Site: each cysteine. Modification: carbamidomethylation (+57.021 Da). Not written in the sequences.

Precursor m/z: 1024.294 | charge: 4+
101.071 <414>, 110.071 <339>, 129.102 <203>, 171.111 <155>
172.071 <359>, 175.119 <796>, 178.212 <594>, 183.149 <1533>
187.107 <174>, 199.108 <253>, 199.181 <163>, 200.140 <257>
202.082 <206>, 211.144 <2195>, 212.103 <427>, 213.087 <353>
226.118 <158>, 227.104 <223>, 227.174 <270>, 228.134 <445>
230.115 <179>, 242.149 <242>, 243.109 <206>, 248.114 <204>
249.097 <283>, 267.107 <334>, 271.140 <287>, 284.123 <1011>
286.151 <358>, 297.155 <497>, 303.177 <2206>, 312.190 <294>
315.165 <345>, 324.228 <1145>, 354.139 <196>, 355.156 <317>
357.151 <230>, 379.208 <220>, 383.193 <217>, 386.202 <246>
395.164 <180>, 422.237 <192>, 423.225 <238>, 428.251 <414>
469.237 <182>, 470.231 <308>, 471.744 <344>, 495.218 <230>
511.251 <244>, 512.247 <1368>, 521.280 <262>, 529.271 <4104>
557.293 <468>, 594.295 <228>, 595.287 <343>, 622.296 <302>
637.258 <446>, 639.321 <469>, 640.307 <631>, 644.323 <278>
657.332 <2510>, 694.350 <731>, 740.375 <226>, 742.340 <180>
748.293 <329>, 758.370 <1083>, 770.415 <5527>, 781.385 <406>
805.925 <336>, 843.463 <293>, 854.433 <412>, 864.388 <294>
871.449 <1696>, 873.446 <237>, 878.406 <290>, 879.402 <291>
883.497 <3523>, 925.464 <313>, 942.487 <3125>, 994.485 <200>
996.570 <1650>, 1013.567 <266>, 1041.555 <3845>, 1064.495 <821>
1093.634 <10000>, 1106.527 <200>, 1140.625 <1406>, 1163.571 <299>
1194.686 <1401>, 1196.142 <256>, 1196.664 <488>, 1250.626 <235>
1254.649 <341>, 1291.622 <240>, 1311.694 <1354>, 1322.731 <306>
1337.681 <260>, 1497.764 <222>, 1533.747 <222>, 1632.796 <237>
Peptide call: KGELESNLAVVNGANISVIQHESPADVQTPLIIQPEQR - near certain
PTMs: none
Molecular formula: C177H293N51O60
Calculated monoisotopic mass: 4093.1444 Da
Intensity explained: 85%
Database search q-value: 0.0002
Fragment annotation: 175.119 is y1, 303.177 is y2, 529.271 is y4, 657.332 is y5, 770.415 is y6, 883.497 is y7, 996.570 is y8, 1093.634 is y9, 1194.686 is y10, 1322.731 is y11, 315.165 is b3, 428.251 is b4, 557.293 is b5, 644.323 is b6, 758.370 is b7, 871.449 is b8, 942.487 is b9, 471.744 is b9++, 1041.555 is b10, 521.280 is b10++, 1140.625 is b11, 1311.694 is b13, 286.151 is y2-NH3, 512.247 is y4-NH3, 639.321 is y5-H2O, 640.307 is y5-NH3, 297.155 is b3-H2O, 854.433 is b8-NH3, 925.464 is b9-NH3, 740.375 is b15-NH3++, 1013.567 is a10, 171.111 is int(AV), 172.071 is int(NG), 183.149 is int(PL-CO), 187.107 is int(SV), 199.108 is int(TP), 199.181 is int(LI-CO), 200.140 is int(NL-CO), 202.082 is int(SN), 211.144 is int(PL), 212.103 is int(QT-H2O), 226.118 is int(QP), 227.104 is int(PE), 227.174 is int(LI), 228.134 is int(NL), 230.115 is int(QT), 242.149 is int(IQ), 243.109 is int(NGA), 249.097 is int(HE-H2O), 267.107 is int(HE), 271.140 is int(VNG), 284.123 is int(PAD), 312.190 is int(TPL), 324.228 is int(PLI), 354.139 is int(HES), 357.151 is int(NGAN), 379.208 is int(IQH), 383.193 is int(PADV), 386.202 is int(SNLA), 395.164 is int(QHE), 511.251 is int(PADVQ), 101.071 is imm. Q, 110.071 is imm. H

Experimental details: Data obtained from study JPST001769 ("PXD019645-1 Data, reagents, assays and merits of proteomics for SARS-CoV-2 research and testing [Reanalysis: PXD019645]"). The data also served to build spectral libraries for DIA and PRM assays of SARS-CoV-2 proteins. Proteolysis was carried out with trypsin. Which instrument? Orbitrap Fusion Lumos.